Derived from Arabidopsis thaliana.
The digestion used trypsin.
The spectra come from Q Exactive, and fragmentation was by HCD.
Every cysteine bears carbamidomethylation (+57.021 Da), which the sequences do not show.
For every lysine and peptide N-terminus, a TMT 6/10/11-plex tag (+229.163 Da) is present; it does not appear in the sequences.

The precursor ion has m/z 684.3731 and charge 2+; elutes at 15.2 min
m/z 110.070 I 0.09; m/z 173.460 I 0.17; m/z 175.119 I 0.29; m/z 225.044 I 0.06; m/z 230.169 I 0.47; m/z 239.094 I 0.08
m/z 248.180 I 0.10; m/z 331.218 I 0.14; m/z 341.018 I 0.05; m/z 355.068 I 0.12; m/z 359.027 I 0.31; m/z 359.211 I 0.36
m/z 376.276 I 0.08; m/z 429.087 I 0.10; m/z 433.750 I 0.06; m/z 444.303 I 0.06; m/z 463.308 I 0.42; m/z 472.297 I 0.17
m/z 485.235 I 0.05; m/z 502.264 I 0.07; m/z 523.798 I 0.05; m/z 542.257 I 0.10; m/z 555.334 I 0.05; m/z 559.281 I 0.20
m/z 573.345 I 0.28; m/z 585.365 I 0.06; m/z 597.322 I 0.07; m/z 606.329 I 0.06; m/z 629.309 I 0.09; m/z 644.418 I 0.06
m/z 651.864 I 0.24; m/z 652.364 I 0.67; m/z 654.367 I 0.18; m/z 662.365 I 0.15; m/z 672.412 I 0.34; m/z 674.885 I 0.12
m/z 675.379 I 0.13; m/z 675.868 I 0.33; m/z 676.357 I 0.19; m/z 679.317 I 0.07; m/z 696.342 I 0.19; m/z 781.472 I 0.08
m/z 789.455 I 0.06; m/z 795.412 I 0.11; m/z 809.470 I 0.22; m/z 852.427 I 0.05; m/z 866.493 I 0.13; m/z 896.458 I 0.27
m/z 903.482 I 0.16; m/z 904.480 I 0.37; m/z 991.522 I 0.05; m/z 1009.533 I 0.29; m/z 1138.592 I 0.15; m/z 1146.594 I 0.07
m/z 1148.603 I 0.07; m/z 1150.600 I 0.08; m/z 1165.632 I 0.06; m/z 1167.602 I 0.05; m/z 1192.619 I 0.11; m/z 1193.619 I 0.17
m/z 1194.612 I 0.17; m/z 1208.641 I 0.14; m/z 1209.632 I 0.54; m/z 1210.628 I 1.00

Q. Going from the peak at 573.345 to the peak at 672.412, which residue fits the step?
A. Here the gap is 99.067, a match for valine (V) with its residue mass of 99.068.

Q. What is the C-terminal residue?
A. R, that is, arginine.

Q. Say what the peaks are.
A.
y1	175.12
y4	502.26
y5	559.28
y6	696.34
y7	795.41
y8	896.46
y9	1009.53
b1	359.21
b2	472.30
b3	573.35
b4	672.41
b5	809.47
b6	866.49
b6++	433.75
b9++	597.32
y4-NH3	485.24
y5-NH3	542.26
y6-NH3	679.32
y9-H2O	991.52
b3-H2O	555.33
b8-H2O++	523.80
a1	331.22
a2	444.30
a4	644.42
a5	781.47
parent-NH3++	675.87
imm(H)	110.07
whole tag	230.17

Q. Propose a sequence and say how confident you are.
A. EITVHGPTER, probability 90%